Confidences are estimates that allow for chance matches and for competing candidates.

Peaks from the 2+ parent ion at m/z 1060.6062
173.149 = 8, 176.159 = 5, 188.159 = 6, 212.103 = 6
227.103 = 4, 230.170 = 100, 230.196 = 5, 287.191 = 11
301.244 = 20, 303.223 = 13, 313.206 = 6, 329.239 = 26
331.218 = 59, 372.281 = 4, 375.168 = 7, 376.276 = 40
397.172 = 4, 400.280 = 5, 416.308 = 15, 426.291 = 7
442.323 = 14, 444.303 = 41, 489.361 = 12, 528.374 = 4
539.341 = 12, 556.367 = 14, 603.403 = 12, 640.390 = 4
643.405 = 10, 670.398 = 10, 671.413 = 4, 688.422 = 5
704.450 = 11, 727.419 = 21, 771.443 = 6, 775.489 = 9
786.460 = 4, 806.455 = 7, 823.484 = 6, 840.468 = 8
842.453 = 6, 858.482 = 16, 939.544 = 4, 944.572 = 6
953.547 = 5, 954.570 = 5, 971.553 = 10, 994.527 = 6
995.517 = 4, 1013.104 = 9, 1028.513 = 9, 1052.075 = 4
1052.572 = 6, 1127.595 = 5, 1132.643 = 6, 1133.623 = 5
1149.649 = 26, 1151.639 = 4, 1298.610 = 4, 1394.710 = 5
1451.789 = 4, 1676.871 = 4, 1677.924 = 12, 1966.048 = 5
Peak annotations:
m/z 376.276: y1
m/z 489.361: y2
m/z 603.403: y3
m/z 704.450: y4
m/z 775.489: y5
m/z 1149.649: y8
m/z 331.218: b1
m/z 444.303: b2
m/z 670.398: b4
m/z 771.443: b5
m/z 858.482: b6
m/z 971.553: b7
m/z 426.291: b2-H2O
m/z 840.468: b6-H2O
m/z 953.547: b7-H2O
m/z 303.223: a1
m/z 416.308: a2
m/z 212.103: internal PN
m/z 227.103: internal PE
m/z 375.168: internal PNY
m/z 230.170: whole tag
Best candidate: [+229.1629]-TLPETSLPNYATNLK[+229.1629] (very high, 99%)
Mods: a TMT 6/10/11-plex tag on the N-terminus and a TMT 6/10/11-plex tag on K15
Mass error: +2.3 ppm
Matched intensity: 56%
Observed mass: 2119.198 Da

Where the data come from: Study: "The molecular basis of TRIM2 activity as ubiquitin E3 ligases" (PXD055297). The study covers Homo sapiens and Mus musculus. Recorded for this sample: method: TMT isobaric labelling, high pH reversed-phase fractionation, nanoLC-MS/MS DDA; fraction: fraction 3. Peptides were generated by digestion with trypsin. The spectra were recorded with HCD fragmentation.